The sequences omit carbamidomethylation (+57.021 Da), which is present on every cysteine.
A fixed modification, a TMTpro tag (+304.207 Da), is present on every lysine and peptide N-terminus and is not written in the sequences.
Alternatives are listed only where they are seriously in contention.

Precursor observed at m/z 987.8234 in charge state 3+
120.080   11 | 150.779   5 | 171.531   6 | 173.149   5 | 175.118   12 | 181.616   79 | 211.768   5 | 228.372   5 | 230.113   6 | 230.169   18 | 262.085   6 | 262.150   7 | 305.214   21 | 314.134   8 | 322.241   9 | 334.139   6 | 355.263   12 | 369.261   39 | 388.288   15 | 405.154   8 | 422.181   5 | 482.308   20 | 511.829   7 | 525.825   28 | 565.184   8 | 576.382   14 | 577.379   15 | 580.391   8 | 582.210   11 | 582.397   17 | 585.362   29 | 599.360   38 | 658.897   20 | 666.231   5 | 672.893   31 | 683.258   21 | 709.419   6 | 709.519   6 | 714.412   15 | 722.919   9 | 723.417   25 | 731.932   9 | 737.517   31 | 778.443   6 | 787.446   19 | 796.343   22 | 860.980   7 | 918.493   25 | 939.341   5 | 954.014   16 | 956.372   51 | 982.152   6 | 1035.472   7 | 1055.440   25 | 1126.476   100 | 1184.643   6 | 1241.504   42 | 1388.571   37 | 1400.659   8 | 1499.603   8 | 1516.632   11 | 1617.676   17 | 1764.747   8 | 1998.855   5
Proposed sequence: KPESFFTQFDAVCLTCCSR
Chance of being right: 0.99
PTMs: only the fixed ones
Precursor error: +0.1 ppm
Matched intensity: 71%
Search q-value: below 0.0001
Source protein: SUMO-activating enzyme subunit 1 (SAE1, Q9UBE0)
Species: Homo sapiens
Observed mass: 2960.448 Da
Residues the ladder does not order: P2-E3
Explained peaks: 175.118 y1 | 262.150 y2 | 422.181 y3 | 582.210 y4 | 683.258 y5 | 796.343 y6 | 956.372 y7 | 1055.440 y8 | 1126.476 y9 | 1241.504 y10 | 1388.571 y11 | 1516.632 y12 | 1617.676 y13 | 1764.747 y14 | 1998.855 y16 | 737.517 b1 | 369.261 b1++ | 482.308 b3++ | 525.825 b4++ | 599.360 b5++ | 672.893 b6++ | 723.417 b7++ | 787.446 b8++ | 860.980 b9++ | 918.493 b10++ | 954.014 b11++ | 405.154 y3-NH3 | 565.184 y4-NH3 | 666.231 y5-NH3 | 939.341 y7-NH3 | 1499.603 y12-NH3 | 714.412 b7-H2O++ | 778.443 b8-H2O++ | 709.519 a1 | 982.152 parent-NH3+++ | 230.113 int. TQ | 262.085 int. TC | 314.134 int. PES | 334.139 int. FDA | 120.080 immonium F | 305.214 cleaved tag

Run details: Species sampled: Homo sapiens. Sample conditions: strain: RPE1; material: cells; tmt mix: wild type and Cdh1 mutant, barasertib and untreated. The digest was prepared with trypsin. Instrument used: Orbitrap Eclipse. Fragmentation used: HCD.